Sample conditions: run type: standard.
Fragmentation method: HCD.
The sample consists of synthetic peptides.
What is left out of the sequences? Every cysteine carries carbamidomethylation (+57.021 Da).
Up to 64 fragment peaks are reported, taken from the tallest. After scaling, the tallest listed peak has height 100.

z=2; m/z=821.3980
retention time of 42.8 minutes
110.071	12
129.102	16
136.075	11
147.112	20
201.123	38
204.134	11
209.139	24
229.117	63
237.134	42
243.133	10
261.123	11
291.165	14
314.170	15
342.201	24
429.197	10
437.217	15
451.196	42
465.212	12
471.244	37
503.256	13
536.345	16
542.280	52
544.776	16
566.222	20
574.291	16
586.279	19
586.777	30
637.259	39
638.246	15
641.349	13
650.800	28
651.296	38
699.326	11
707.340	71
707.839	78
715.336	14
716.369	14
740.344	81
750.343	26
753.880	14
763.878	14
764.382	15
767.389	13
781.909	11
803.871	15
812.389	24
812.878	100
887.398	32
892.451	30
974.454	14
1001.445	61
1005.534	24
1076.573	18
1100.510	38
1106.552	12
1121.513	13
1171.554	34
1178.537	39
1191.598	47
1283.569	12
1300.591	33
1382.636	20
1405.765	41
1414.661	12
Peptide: DIIEAVNHIADCSGK
Estimated confidence: 99%
Not ruled out: -
Theoretical neutral mass: 1640.7828 Da
Intensity explained: 68%
Backbone bonds with an ion: 14 of 14
Neutral mass: 1640.781 Da
Stretches of unproven order: none
Matched peaks:
mz,ion
812.878,parent-NH3++
707.839,y13++ 13C
707.340,y13++
229.117,b2
1001.445,y9
542.280,b5
1191.598,b11
451.196,y4
637.259,y6
201.123,a2
651.296,y12++ 13C
1100.510,y10
471.244,b4
1171.554,y11
1300.591,y12
887.398,y8
892.451,b8
650.800,y12++
750.343,y7
342.201,b3
1005.534,b9
812.389,parent-H2O++
147.112,y1
566.222,y5
586.279,y11++
1076.573,b10
129.102,y1-H2O
764.382,y14++ 13C
314.170,int. IEA
763.878,y14++
291.165,y3
641.349,b6
1283.569,y12-NH3
110.071,imm H
204.134,y2
243.133,int. IE